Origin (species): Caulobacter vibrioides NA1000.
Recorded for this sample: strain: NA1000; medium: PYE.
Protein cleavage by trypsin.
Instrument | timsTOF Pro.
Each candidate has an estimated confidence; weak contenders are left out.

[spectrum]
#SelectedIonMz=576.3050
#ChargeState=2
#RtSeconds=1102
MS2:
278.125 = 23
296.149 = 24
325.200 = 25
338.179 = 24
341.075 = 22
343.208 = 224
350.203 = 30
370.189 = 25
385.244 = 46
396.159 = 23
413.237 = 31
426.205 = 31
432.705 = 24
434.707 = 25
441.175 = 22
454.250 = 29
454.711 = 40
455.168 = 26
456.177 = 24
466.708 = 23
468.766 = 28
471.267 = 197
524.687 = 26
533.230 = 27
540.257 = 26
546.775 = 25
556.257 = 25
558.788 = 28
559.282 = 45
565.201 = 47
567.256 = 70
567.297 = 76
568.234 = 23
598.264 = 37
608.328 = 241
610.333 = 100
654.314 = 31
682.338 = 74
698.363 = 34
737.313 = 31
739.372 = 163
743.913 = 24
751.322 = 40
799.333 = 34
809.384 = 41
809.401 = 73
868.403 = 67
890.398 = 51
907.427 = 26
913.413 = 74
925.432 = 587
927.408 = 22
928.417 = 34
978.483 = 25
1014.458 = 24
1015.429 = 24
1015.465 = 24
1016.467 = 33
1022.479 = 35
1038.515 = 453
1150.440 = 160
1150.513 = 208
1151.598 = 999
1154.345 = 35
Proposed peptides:
- LLGEMHQPAR (99%)
Mods: none
Elemental formula: C49H82N16O14S
Calculated mass: 1150.5917 Da
Protein: protein O-GlcNAc transferase (CCNA_01164, A0A0H3C799)
Position in protein: 142-151
Protein's organism: Caulobacter vibrioides
Interpreted peaks: y5-NH3 2+ = 296.149, y3-H2O = 325.200, y3 = 343.208, y6 2+ = 370.189, a4 = 385.244, b4 = 413.237, y7 2+ = 434.707, y8-NH3 2+ = 454.711, int(GEMH) = 455.168, y4 = 471.267, precursor-H2O 2+ = 567.297, y5 = 608.328, y6 = 739.372, b7 = 809.401, y7 = 868.403, y8-H2O = 907.427, y8 = 925.432, y9 = 1038.515, precursor = 1151.598